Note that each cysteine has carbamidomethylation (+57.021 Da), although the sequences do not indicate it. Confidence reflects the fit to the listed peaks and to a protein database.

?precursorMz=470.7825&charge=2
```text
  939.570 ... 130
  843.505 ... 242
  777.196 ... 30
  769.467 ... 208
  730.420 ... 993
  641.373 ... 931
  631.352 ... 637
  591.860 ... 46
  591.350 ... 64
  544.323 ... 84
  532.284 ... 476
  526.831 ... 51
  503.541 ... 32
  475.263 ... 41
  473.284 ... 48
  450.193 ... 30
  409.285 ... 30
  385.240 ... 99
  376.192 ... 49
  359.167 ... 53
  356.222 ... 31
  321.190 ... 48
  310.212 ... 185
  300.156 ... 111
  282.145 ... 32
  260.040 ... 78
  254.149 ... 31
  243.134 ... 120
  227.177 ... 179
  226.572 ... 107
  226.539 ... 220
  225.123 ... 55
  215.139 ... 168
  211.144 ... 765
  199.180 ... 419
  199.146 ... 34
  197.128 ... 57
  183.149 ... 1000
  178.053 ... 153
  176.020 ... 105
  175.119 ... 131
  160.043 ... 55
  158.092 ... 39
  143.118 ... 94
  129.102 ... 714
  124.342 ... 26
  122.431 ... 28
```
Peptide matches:
#1 PIVVGVSNR, probability 0.99
Formula: C41H73N13O12
Error: +0.3 ppm
Intensity explained: 50%
Cleavages seen: 7 of 8
Observed mass: 939.550 Da
Peptide ends: one end was not made by the enzyme
Order not shown by the fragments: S7-N8
Peak annotations:
mz,ion
175.12,y1
376.19,y3
475.26,y4
532.28,y5
631.35,y6
730.42,y7
843.51,y8
211.14,b2
310.21,b3
409.29,b4
158.09,y1-NH3
359.17,y3-NH3
183.15,a2
199.15,internal-VV

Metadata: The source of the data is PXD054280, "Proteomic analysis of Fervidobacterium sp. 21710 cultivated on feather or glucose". Sample conditions: organism: Fervidobacterium sp; strain: DSM 21710; genome: CP126500. Digestion was done with trypsin. Instrument for these spectra: Orbitrap Exploris 480.